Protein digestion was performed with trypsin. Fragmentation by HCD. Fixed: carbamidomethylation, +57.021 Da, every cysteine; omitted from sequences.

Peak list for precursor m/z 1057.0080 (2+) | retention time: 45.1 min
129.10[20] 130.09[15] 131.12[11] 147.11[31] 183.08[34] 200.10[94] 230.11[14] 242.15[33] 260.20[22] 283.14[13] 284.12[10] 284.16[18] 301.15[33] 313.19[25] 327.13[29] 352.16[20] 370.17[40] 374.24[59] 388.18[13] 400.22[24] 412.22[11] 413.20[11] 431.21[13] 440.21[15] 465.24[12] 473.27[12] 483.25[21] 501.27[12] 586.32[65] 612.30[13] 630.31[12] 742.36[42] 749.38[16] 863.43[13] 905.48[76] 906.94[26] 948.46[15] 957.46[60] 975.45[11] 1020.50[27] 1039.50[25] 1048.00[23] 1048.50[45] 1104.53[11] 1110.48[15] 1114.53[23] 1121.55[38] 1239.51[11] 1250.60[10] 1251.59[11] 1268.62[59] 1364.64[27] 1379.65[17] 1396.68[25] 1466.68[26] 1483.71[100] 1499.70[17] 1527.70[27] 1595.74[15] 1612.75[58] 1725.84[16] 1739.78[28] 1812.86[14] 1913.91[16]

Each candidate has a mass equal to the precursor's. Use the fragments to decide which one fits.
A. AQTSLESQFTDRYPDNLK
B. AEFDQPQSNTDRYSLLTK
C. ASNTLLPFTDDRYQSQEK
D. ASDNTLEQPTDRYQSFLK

AQTSLESQFTDRYPDNLK, option A. b and y ions matched: 27 for A, 1 for B, 1 for C and 3 for D.

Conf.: 99%
Fragment ions: 147.11 = y1, 260.20 = y2, 374.24 = y3, 586.32 = y5, 749.38 = y6, 905.48 = y7, 1020.50 = y8, 1121.55 = y9, 1268.62 = y10, 1396.68 = y11, 1483.71 = y12, 742.36 = y12++, 1612.75 = y13, 1725.84 = y14, 863.43 = y14++, 1812.86 = y15, 906.94 = y15++, 1913.91 = y16, 957.46 = y16++, 200.10 = b2, 301.15 = b3, 388.18 = b4, 501.27 = b5, 630.31 = b6, 1364.64 = b12, 1527.70 = b13, 1739.78 = b15, 129.10 = y1-H2O, 130.09 = y1-NH3, 1104.53 = y9-NH3, 1250.60 = y10-H2O, 1251.59 = y10-NH3, 1379.65 = y11-NH3, 1466.68 = y12-NH3, 948.46 = y16-H2O++, 183.08 = b2-NH3, 283.14 = b3-H2O, 284.12 = b3-NH3, 370.17 = b4-H2O, 483.25 = b5-H2O, 612.30 = b6-H2O, 975.45 = b9-NH3, 473.27 = a5, 1499.70 = a13, 1048.00 = precursor-H2O++, 1048.50 = precursor-NH3++, 230.11 = int(QT), 327.13 = int(PDN), 431.21 = int(TSLE), 440.21 = int(PDNL)